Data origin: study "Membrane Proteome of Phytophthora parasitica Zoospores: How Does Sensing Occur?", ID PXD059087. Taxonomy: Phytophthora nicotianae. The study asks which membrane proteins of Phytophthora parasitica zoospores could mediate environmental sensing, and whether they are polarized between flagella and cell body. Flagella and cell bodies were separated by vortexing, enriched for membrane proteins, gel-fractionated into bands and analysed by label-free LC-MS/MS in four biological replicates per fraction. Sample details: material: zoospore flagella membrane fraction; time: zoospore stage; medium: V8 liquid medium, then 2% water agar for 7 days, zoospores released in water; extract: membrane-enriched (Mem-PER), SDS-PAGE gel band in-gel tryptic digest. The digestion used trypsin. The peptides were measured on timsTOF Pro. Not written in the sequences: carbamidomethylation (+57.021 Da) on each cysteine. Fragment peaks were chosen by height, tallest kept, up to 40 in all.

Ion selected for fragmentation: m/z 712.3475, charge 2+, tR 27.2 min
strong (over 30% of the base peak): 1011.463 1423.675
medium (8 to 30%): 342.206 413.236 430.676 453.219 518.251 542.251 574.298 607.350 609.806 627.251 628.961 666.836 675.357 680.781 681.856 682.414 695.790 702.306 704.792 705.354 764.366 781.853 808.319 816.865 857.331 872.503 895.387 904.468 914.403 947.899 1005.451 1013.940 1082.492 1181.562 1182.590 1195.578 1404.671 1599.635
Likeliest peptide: LEVAPSTDSWYR
Probability: 0.85
Chemical formula: C64H94N16O21; Precursor error: +1.8 ppm; Bond coverage: 4 of 11; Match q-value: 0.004; Measured neutral mass: 1422.680 Da; Termini: one end was not made by the enzyme
Fragment annotation:
342.206,b(3)
413.236,b(4)
914.403,y(7)
1011.463,y(8)
1082.492,y(9)
1181.562,y(10)